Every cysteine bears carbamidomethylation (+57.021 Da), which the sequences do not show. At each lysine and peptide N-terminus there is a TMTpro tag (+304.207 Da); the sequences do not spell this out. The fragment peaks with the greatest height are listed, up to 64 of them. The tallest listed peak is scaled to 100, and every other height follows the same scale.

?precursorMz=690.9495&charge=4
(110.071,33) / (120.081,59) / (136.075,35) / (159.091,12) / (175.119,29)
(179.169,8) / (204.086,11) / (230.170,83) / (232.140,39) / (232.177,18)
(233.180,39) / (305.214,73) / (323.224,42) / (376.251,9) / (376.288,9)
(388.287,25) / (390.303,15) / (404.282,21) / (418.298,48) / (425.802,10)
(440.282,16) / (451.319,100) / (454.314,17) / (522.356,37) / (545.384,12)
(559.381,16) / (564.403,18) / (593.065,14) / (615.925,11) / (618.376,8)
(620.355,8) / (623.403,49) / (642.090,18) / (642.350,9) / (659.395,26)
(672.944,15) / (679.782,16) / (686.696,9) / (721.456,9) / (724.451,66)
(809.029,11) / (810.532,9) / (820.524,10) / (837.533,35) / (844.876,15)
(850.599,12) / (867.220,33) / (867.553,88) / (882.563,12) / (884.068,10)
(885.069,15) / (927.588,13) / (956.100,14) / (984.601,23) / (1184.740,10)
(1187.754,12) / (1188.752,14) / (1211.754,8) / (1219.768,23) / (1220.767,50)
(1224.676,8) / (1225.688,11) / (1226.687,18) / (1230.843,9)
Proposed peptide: LKGPLLNKFLTTAK
Estimated confidence: very strong, 99%
Modifications: only the fixed ones
Theoretical neutral mass: 2759.7783 Da
Error: -3.4 ppm
Share of listed intensity explained: 44%
Bond coverage: 12 of 13
Protein match: Complement C3 (C3, P01024)
Location: 1202-1215
Organism: Homo sapiens
Stretches of unproven order: P4-L5
Fragment annotation: 120.081: Imm-F; 305.214: whole tag; 390.303: a1; 418.298: b1; 425.802: b2^2; 451.319: y1; 454.314: b3^2; 522.356: y2; 559.381: b5^2; 593.065: b8^3; 615.925: b6^2; 623.403: y3; 642.090: b9^3; 672.944: b7^2; 679.782: b10^3; 686.696: prec-NH3^4; 724.451: y4; 837.533: y5; 850.599: b2; 927.588: y11^2; 956.100: y12^2; 984.601: y6; 1230.843: b6

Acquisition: The sample under study is from Homo sapiens. Peptides were generated by digestion with trypsin. MS instrument: Orbitrap Exploris 480 | fragmentation: HCD.